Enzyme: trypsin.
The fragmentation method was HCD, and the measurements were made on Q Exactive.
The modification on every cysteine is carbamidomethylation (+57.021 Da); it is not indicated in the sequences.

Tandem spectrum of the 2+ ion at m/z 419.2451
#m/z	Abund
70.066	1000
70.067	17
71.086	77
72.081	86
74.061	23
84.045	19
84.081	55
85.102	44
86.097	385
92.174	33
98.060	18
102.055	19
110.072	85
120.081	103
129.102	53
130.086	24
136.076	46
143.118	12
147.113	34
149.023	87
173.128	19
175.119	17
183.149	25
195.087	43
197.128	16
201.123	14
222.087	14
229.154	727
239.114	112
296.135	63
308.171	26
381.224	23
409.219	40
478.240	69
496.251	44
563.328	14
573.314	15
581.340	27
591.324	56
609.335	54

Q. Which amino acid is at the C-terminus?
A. Leucine or isoleucine, L/I.

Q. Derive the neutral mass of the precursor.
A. 836.476 Da, i.e. (m/z − 1.00728) × 2.

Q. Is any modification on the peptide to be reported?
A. No, none.

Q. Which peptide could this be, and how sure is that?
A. {"THGISLPL": "highly likely, 95%"}

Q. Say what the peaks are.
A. immonium P 70.066, a1 74.061, immonium L/I 86.097, immonium H 110.072, internal IS-CO 173.128, internal HG 195.087, internal IS 201.123, y2 229.154, b2 239.114, b3 296.135, internal HGI 308.171, a4 381.224, b4 409.219, b5-H2O 478.240, b5 496.251, a6 581.340, b6-H2O 591.324, b6 609.335

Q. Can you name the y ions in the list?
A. y2.